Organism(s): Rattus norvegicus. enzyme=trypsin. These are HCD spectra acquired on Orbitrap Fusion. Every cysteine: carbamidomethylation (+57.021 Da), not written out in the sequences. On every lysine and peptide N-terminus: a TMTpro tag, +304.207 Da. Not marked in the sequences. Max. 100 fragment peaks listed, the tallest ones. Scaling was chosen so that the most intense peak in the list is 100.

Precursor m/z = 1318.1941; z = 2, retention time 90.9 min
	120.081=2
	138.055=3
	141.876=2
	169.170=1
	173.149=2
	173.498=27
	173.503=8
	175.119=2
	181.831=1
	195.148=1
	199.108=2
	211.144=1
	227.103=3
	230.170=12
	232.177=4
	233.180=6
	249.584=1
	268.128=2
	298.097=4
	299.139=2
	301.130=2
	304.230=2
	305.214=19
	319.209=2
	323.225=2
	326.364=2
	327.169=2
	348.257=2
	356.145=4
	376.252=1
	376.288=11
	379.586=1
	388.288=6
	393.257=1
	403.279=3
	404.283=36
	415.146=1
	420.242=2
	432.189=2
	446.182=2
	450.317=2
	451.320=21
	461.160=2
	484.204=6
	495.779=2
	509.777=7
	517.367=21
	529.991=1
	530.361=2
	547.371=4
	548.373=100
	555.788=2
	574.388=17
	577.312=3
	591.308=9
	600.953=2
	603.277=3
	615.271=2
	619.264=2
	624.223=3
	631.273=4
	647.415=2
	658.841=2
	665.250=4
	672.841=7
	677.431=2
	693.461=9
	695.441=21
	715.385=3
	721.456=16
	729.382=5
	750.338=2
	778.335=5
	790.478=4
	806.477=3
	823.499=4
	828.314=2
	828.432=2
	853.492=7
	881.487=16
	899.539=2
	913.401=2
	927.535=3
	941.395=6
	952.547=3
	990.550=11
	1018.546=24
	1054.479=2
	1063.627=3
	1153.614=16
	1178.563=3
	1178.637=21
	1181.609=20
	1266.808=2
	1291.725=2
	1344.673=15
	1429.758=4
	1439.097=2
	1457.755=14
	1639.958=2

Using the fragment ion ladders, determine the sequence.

The precursor ion (m/z 1318.1941, charge 2+) has a neutral mass of 2634.374 Da.

y ions, from the C-terminus, starting at water plus a proton (19.018):
y1 451.320: +432.302 = K(+304.21)
y2 548.373: +97.053 = P
y3 695.441: +147.068 = F
y4 823.499: +128.058 = Q
y5 952.547: +129.048 = E
y7 1178.637: +226.090 = a gap that could be E + P
y8 1291.725: +113.088 = L/I
What remains between the final y ion and the whole peptide (MH+)? 1343.66 = a gap of unknown composition

The b ladder begins at 1.007 (a proton) and is read from the N-terminus:
b1 404.283: +403.276 = V with the terminal +304.21
b2 517.367: +113.084 = L/I
b3 574.388: +57.021 = G
b4 721.456: +147.068 = F
b5 881.487: +160.031 = C(+57.02)
b6 1018.546: +137.059 = H
b7 1181.609: +163.063 = Y
b8 1344.673: +163.064 = Y
b9 1457.755: +113.082 = L/I

What the steps support is VLGFCHYYL<gap 226.090>EQFPK; they leave the rest open. Read L as L or I.

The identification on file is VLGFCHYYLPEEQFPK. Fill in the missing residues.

- PE: calculated 226.095, observed 226.090
The whole peptide comes to 2634.380 Da, against 2634.374 measured.

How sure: 99%
Fragment assignments: {"548.37": "y2", "404.28": "b1", "1018.55": "b6", "517.37": "b2", "695.44": "y3", "1178.64": "y7", "451.32": "y1", "1181.61": "b7", "305.21": "whole tag", "574.39": "b3", "721.46": "b4", "1153.61": "a7", "881.49": "b5", "1344.67": "b8", "1457.76": "b9", "990.55": "a6", "376.29": "a1", "693.46": "a4", "853.49": "a5", "672.84": "b8++", "484.20": "int(PEEQ)", "729.38": "b9++", "356.15": "int(PEE)", "631.27": "int(PEEQF)", "1429.76": "a9", "298.10": "int(CH)", "823.50": "y4", "806.48": "y4-NH3", "227.10": "int(PE)", "624.22": "int(CHYY)", "952.55": "y5", "1291.73": "y8", "199.11": "int(PE-CO)", "120.08": "imm. F", "677.43": "y3-H2O", "530.36": "y2-H2O", "461.16": "int(CHY)", "301.13": "int(HY)", "211.14": "int(LP)"}